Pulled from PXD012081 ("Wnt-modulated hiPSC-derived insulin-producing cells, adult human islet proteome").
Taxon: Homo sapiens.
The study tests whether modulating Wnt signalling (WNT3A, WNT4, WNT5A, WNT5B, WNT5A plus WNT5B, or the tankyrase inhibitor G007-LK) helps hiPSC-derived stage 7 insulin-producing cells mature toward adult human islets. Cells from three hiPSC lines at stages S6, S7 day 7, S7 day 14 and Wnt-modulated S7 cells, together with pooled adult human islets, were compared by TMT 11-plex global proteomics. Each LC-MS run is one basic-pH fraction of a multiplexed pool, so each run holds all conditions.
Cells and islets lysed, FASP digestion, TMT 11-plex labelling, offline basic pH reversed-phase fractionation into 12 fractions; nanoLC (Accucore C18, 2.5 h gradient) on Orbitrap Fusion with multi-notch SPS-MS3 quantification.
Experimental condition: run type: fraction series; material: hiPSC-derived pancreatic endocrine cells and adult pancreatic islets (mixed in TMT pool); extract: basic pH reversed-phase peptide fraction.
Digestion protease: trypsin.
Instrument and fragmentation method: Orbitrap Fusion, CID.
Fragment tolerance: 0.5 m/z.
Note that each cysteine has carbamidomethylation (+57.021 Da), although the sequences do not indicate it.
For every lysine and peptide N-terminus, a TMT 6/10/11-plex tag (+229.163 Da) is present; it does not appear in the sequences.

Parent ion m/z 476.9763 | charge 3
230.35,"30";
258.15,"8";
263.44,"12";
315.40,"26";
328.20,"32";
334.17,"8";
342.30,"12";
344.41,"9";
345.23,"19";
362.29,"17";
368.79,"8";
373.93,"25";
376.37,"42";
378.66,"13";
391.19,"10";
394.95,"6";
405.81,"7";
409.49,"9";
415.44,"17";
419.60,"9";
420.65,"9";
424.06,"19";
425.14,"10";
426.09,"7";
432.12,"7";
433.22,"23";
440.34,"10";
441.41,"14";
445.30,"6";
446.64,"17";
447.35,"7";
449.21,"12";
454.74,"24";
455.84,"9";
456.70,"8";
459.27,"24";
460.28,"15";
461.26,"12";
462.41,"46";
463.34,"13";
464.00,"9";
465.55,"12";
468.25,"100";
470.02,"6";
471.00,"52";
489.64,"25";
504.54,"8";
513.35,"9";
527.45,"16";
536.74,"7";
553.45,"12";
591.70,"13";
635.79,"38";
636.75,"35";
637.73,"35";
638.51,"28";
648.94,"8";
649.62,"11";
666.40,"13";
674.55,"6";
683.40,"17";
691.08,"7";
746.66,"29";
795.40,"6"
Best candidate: RAILPCIK
ID confidence: 45%
Not ruled out: RAIIPCIK, probability 45%
The sequence fits with Ile and with Leu.
Neutral mass: 1427.907 Da
Fragment ions (first sequence): 342.30 is b4++; 373.93 is y4++; 376.37 is y1; 391.19 is b5++; 471.00 is b6++; 489.64 is y2; 527.45 is b7++; 553.45 is b3-NH3; 649.62 is y3; 746.66 is y4